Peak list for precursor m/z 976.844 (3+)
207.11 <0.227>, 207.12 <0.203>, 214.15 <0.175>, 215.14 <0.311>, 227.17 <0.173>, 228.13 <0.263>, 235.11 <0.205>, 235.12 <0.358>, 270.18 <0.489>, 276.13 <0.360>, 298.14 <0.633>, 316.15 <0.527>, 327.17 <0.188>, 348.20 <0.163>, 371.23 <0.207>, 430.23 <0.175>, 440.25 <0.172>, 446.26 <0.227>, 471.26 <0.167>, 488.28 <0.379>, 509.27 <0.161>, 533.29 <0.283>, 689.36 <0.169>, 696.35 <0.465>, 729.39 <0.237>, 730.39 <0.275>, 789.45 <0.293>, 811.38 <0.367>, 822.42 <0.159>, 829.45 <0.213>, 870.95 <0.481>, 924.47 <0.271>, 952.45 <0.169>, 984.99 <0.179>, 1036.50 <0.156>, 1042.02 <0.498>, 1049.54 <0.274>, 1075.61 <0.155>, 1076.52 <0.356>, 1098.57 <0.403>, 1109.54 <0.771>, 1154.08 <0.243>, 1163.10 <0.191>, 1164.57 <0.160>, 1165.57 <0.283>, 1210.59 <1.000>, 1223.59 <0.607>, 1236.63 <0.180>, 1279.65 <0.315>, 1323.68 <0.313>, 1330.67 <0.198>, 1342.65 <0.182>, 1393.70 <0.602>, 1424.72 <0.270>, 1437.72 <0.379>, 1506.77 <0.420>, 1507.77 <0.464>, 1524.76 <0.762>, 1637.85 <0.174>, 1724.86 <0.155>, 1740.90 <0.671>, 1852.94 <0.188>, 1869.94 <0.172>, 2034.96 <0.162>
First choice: GVLTSFQINVEPHLGLFGDDTTVNNIK (99%)
Modifications: none
Formula: C131H206N34O42
Matched intensity: 38%
Bonds covered: 14 of 26
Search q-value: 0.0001
Measured neutral mass: 2927.510 Da
Fragment annotation:
- y4, 488.28
- y7 +TTV, 789.45
- y10 +GDD, 1076.52
- y11 +F, 1223.59
- y13 +GL, 1393.70
- y14 +L, 1506.77
- y15^2 +H, 822.42
- y16 +P, 1740.90
- y16^2, 870.95
- y17 +E, 1869.94
- y18^2 +V, 984.99
- y19^2 +N, 1042.02
- y20^2 +I, 1098.57
- y23^2 +SFQ, 1279.65
- b3 +GVL, 270.18
- b4 +T, 371.23
- y4-NH3, 471.26
- y21-NH3^2, 1154.08
- b5-H2O, 440.25
- b8-NH3, 829.45
- internal PHL, 348.20
- y14 iso1, 1507.77

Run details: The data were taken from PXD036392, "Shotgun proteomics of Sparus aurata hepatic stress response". Sample source (organism): Sparus aurata. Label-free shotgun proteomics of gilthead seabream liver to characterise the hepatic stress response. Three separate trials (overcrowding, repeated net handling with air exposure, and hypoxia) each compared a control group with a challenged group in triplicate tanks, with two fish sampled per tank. Digestion of the proteins employed trypsin. For these measurements the instrument was Q Exactive.